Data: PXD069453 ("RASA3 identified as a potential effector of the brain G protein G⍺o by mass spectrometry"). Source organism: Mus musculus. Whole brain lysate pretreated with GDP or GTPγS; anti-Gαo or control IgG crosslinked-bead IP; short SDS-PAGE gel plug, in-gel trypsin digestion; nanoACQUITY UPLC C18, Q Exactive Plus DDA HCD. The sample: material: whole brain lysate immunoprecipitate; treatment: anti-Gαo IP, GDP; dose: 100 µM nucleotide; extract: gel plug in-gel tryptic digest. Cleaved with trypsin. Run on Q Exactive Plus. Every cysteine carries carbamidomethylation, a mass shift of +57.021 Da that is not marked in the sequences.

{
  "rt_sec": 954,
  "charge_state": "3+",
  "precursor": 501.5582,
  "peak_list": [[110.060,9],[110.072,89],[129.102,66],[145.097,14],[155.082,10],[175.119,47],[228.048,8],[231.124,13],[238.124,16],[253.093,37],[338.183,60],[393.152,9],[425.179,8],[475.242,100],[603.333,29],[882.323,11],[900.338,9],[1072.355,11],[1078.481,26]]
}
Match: ATDHGSESDKHYR
Est. probability: 99%
PTMs: none; Theoretical neutral mass: 1501.6546 Da; Matched intensity: 81%; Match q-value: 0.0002; Measured neutral mass: 1501.653 Da
Marked peaks: 110.072: immonium H; 145.097: a2; 155.082: b2-H2O; 175.119: y1; 238.124: y3^2; 253.093: internal DH; 338.183: y2; 393.152: b8^2; 425.179: b4; 475.242: y3; 603.333: y4; 882.323: b9-H2O; 900.338: b9; 1078.481: y9